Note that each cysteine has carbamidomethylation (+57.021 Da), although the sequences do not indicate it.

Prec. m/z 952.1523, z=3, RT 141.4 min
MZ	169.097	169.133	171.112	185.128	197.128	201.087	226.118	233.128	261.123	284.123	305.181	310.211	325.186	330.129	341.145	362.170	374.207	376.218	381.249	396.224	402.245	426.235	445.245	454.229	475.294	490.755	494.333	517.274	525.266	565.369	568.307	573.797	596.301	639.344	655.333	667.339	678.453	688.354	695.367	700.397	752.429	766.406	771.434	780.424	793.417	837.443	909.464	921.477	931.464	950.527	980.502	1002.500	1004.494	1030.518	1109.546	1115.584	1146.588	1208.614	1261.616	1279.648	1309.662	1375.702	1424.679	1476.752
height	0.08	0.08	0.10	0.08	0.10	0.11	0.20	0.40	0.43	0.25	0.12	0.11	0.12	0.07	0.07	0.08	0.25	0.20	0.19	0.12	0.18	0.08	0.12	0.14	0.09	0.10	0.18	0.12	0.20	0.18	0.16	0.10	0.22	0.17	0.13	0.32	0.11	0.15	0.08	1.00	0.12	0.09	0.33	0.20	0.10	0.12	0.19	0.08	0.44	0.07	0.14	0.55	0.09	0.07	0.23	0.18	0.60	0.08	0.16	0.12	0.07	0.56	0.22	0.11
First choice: AVPADGLAAAIEAEVTPYLACAPGAVASAK, 0.90
Formula: C126H204N32O41S | Theoretical neutral mass: 2853.4582 Da | Precursor mass error: -8.1 ppm | Matched intensity: 51% | Cleavages seen: 16 of 29 | From protein: Enoyl-CoA hydratase/isomerase family protein (SPO2787, Q5LPR2) | Residues: 183-212
Marked peaks: {"700.397": "y_8+", "1375.702": "y_14+", "1002.500": "y_11+", "931.464": "y_10+", "771.434": "y_9+", "374.207": "internal PYL", "284.123": "internal PAD", "226.118": "internal APG", "376.218": "y_4+", "525.266": "internal PADGLA", "1115.584": "y_12+", "1261.616": "y_13-NH3+", "688.354": "y_14++", "454.229": "b_5+", "396.224": "internal PGAVA", "445.245": "internal PYLA", "1279.648": "b_14+", "837.443": "b_10+", "305.181": "y_3+", "325.186": "internal PGAV", "1476.752": "y_15+", "171.112": "b_2+", "766.406": "b_9+", "426.235": "a_5+", "695.367": "b_8+", "362.170": "internal TPY", "330.129": "internal EAE", "341.145": "internal PADG", "950.527": "b_11+"}
Probable second peptide in the scan: LAPVLALPGATLQAIYDPQQYIDLNR (3+, m/z 951.85): b_2+ 185.128, b_4+ 381.249, y_3+ 402.245, b_5+ 494.333, y_4+ 517.274, b_6+ 565.369, b_7+ 678.453, y_6+ 793.417, y_7+ 921.477, y_9+ 1146.588, y_11+ 1424.679

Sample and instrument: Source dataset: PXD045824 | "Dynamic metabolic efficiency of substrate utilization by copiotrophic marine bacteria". Species listed for the study: Alteromonas macleodii and Ruegeria pomeroyi DSS-3. The sample: strain: DSS-3; material: cells; medium: glucose + acetate. enzyme=trypsin. The measurements were made on Orbitrap Fusion.